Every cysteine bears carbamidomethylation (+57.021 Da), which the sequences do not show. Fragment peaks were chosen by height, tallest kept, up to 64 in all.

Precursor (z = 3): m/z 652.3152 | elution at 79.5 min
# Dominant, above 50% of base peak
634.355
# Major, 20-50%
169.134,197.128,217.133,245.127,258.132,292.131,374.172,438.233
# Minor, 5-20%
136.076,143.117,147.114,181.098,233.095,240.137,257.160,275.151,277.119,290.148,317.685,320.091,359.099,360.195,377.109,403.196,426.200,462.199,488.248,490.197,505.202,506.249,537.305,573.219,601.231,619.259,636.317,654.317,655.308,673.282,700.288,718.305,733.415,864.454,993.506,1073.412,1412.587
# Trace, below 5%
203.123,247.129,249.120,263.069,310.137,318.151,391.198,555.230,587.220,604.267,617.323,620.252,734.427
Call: GDM[+15.9949]GIEVPFEMVPVYQK 0.99
Modified residues: oxidation on M3
Theoretical neutral mass: 1953.9216 Da
Matched intensity: 70%
Bonds covered: 11 of 16
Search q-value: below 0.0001
Organism: Streptococcus pneumoniae
Precursor neutral mass: 1953.924 Da
Residues whose order the peaks leave open: G1-M3, E6-V7, P8-F9, Y15-Q16
Peak labels: {"634.36": "y5", "438.23": "y3", "374.17": "int. PFE", "197.13": "int. VP", "217.13": "int. PF-CO", "245.13": "int. PF", "292.13": "int. YQ", "169.13": "int. VP-CO", "718.31": "b7", "864.45": "y7", "136.08": "Imm-Y", "733.42": "y6", "488.25": "y8-H2O^2+", "257.16": "y2-H2O", "317.69": "y5^2+", "993.51": "y8", "320.09": "b3", "462.20": "a5", "490.20": "b5", "359.10": "b4-H2O", "537.31": "y4", "147.11": "y1", "700.29": "b7-H2O", "601.23": "b6-H2O", "426.20": "b5-CH4SO", "377.11": "b4", "277.12": "int. FE", "617.32": "y5-NH3", "263.07": "int. DM[+15.9949]", "391.20": "int. VYQ"}

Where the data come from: The study covers Streptococcus pneumoniae TIGR4 and Streptococcus pneumoniae D39. Recorded for this sample: strain: D39; genotype: wild type; material: cell lysate; extract: size-exclusion fractions 4-5, >10 kDa, SDS-PAGE band. Digestion enzyme: trypsin. For these measurements the instrument was Q Exactive HF.